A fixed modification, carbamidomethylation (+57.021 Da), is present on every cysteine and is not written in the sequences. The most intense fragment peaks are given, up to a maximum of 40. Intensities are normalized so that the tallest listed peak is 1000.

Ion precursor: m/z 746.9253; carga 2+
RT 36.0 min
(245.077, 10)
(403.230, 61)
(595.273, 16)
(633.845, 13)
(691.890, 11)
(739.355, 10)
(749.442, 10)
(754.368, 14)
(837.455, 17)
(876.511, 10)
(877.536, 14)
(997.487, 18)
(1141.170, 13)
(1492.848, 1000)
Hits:
#1 LILRPPADVDLDR - 90%
Mods: none | Calculated mass: 1491.8409 Da | Cleavages seen: 3 of 12 | Taxon: Caulobacter vibrioides | Observed mass: 1491.836 Da | Order not fixed by the main ion series: L3-R4, P5-D10, L11-R13
Fragment ions:
(245.077, 10) <?>
(403.230, 61) <y3+>
(595.273, 16) <?>
(633.845, 13) <y11++>
(691.890, 11) <?>
(739.355, 10) <?>
(749.442, 10) <?>
(754.368, 14) <?>
(837.455, 17) <?>
(876.511, 10) <?>
(877.536, 14) <?>
(997.487, 18) <y9+>
(1141.170, 13) <?>
(1492.848, 1000) <precursor+>

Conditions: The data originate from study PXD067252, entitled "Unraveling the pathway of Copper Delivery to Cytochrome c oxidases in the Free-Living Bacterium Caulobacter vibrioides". The sample comes from Caulobacter vibrioides NA1000. Sample conditions: strain: NA1000; material: whole cells. Protein cleavage by trypsin. Mass spectrometer: timsTOF Pro.